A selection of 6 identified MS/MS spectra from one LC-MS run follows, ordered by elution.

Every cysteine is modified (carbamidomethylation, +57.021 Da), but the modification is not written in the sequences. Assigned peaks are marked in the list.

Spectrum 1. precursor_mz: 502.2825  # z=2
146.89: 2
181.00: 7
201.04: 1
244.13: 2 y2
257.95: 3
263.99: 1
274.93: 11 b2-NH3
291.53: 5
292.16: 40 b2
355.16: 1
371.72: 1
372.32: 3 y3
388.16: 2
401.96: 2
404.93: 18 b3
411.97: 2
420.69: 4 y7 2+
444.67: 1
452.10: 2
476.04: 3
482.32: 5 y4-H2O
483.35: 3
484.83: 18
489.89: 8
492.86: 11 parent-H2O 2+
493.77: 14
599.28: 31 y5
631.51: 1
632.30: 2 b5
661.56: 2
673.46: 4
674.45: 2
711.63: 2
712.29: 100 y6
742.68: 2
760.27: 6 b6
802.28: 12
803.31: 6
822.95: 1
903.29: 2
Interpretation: YQIVQQPK
Reliability: 99%
PTMs: none; Precursor mass error: +0.6 ppm; Stretches of unproven order: V4-Q5, P7-K8

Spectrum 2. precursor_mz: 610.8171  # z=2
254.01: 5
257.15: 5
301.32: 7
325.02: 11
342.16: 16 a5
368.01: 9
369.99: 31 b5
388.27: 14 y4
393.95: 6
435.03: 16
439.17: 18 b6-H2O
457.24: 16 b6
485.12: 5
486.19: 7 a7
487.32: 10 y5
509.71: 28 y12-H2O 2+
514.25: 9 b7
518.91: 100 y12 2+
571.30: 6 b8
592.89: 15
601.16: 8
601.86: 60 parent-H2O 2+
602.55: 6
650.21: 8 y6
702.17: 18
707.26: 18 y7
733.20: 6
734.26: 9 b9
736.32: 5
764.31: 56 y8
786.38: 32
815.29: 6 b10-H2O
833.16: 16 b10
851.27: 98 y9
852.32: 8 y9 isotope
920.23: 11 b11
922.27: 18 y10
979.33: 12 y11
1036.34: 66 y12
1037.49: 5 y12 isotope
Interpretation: ALGGASGGYVSGPK
Reliability: 99%
PTMs: none; Precursor mass error: -0.0 ppm; Stretches of unproven order: A1-L2, G12-K14

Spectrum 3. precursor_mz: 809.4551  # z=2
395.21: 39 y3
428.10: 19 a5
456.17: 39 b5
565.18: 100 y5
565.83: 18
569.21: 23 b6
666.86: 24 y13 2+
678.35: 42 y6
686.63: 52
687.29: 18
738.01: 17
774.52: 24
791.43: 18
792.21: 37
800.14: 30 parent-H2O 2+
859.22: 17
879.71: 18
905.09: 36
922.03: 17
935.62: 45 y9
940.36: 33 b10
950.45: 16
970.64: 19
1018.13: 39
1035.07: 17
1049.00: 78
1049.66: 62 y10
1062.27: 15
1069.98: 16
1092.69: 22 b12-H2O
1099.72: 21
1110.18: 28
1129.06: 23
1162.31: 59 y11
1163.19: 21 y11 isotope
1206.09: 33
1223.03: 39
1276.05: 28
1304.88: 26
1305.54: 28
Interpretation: IDGGLLNGTVLGLGYR
Reliability: 99%
PTMs: none; Precursor mass error: +4.3 ppm; Stretches of unproven order: I1-G3, G4-L5, G8-V10, G12-L13, G14-R16

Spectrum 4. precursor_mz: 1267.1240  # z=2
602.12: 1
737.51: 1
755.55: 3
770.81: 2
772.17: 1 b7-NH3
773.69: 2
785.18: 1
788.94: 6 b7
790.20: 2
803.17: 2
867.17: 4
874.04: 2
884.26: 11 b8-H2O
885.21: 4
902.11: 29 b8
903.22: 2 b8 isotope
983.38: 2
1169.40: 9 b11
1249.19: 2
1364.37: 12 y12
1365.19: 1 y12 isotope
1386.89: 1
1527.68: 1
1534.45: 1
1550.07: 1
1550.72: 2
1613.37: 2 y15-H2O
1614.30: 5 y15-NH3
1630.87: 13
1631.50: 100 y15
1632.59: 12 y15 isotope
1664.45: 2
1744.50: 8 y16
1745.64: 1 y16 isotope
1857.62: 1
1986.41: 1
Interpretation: VFTAQELIPGLSMYNGDTYSAQK
Reliability: 90%
PTMs: none; Precursor mass error: +5.1 ppm; Stretches of unproven order: V1-L7, P9-L11, S12-K23

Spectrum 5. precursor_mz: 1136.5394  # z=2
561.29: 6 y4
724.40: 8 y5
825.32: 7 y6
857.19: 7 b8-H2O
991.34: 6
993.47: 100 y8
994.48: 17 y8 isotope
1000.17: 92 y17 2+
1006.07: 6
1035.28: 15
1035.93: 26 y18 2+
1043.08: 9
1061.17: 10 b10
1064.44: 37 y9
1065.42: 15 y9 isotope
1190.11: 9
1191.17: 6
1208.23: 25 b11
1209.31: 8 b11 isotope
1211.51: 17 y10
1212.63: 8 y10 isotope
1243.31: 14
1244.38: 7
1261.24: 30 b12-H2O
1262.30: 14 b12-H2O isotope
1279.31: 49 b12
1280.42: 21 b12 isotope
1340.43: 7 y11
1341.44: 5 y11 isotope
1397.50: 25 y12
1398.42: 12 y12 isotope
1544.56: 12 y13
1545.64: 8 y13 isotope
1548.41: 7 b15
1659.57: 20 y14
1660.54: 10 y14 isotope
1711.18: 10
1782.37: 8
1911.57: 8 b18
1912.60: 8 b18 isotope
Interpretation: TTAPEIDFGEFAPATYAEWR
Reliability: 99%
PTMs: none; Precursor mass error: +7.0 ppm; Stretches of unproven order: P4-I6, P13-A14, A17-E18, W19-R20

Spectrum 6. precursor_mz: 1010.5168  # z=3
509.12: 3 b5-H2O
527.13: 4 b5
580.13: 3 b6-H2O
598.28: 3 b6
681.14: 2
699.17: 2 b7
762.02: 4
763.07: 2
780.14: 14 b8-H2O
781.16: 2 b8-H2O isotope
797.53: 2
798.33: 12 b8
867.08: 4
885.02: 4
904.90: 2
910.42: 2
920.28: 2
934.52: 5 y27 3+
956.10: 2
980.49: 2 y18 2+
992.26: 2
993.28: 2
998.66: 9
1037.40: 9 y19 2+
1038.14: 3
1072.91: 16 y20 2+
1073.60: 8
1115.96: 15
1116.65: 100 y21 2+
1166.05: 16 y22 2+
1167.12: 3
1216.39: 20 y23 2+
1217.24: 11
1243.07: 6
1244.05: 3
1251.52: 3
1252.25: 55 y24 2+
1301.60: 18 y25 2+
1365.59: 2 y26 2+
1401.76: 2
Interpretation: EVAQVATVSANWDAEIGNIIAEAMDKVGK
Reliability: 90%
PTMs: none; Precursor mass error: +3.6 ppm; Stretches of unproven order: E1-V2, W12-K29

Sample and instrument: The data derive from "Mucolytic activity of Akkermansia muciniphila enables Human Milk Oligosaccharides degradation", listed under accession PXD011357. Material from Akkermansia muciniphila ATCC BAA-835 was analysed. Digestion: trypsin. MS/MS on LTQ Orbitrap, fragmentation by CID. Fragment m/z values are accurate only to about 0.5.